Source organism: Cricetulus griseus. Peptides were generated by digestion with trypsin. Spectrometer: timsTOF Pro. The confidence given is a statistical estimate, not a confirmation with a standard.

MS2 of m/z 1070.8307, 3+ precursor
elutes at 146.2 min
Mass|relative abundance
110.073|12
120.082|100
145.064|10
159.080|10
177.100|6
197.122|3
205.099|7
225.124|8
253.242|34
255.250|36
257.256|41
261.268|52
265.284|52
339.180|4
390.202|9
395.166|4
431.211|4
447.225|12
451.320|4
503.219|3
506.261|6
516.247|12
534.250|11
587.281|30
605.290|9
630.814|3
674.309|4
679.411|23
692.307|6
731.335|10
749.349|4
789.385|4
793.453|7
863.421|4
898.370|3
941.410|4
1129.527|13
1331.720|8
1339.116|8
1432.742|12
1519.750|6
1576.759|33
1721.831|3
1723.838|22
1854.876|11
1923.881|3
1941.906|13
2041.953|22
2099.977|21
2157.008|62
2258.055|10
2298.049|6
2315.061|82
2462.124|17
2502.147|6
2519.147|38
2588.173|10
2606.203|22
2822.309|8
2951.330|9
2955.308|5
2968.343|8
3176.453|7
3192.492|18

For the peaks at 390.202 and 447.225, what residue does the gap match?
The gap amounts to 57.023; the matching residue is glycine (G) at residue mass 57.021.

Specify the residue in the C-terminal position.
K = lysine.

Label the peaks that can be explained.
y1 +K(+304.21) = 451.320, y3 +PM = 679.411, y4 +N = 793.453, y8++ = 630.814, y11 +STA = 1519.750, y12 +G = 1576.759, y13 +F = 1723.838, y14 +M = 1854.876, y15 +S = 1941.906, y17 +GT = 2099.977, y18 +G = 2157.008, y19 +T = 2258.055, y19++ = 1129.527, y20 +G = 2315.061, y21 +F = 2462.124, y22 +G = 2519.147, y23 +S = 2606.203, y24++ +A = 1339.116, y27 +FGS = 2968.343, b3 +(+42.01)-SLF = 390.202, b4 +G = 447.225, b5 +S = 534.250, b6 +A = 605.290, b8 +SG = 749.349, y15-H2O = 1923.881, y20-NH3 = 2298.049, y22-NH3 = 2502.147, y23-H2O = 2588.173, y27-NH3 = 2951.330, b2-H2O = 225.124, b5-H2O = 516.247, b6-H2O = 587.281, b7-H2O = 674.309, b8-H2O = 731.335, a5 = 506.261, imm(H) = 110.073, imm(F) = 120.082

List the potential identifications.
{"(+42.01)-SLFGSASGFGTGGTSMFGSTATDNHNPMK(+304.21)": 0.99}

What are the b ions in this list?
b3, b4, b5, b6 and b8.